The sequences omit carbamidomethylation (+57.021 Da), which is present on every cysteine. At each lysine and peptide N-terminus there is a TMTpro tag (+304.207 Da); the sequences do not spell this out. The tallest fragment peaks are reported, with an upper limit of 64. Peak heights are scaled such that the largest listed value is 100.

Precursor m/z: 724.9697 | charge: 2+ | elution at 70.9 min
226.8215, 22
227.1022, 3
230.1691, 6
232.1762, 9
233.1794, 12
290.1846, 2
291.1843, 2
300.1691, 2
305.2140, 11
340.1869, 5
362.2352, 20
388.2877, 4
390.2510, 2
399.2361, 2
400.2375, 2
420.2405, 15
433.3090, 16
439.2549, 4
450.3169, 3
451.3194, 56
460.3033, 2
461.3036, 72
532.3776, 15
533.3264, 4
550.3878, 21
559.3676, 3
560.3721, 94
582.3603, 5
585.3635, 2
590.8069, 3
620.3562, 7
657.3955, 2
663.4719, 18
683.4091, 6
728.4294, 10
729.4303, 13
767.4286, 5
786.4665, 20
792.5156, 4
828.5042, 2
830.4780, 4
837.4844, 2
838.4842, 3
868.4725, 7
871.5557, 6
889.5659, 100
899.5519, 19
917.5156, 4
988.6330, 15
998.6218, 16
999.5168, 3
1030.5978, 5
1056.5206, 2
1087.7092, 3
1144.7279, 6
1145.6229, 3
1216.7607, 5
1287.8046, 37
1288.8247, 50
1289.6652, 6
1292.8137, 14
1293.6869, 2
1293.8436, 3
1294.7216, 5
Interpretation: GVVPQ(deam)LVK
Match probability: 99%
Mods: deamidation on Q5 | Chemical formula: C55[13C]14H119N11[15N]4O17 | Theoretical neutral mass: 1447.9259 Da | Backbone bonds with an ion: 7 of 7 | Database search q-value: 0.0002 | Neutral mass: 1447.925 Da
Peaks accounted for:
int(PQ(deam))	227.1022
tag ion	305.2140
int(PQ(deam)L)	340.1869
b1	362.2352
a2	433.3090
int(VPQ(deam)L)	439.2549
y1	451.3194
b2	461.3036
a3	532.3776
y2	550.3878
b3	560.3721
y3	663.4719
b5	786.4665
y4	792.5156
a6	871.5557
y5	889.5659
b6	899.5519
y6	988.6330
b7	998.6218
y7	1087.7092

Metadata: Digestion enzyme: trypsin. The peptides were measured on Orbitrap Fusion Lumos.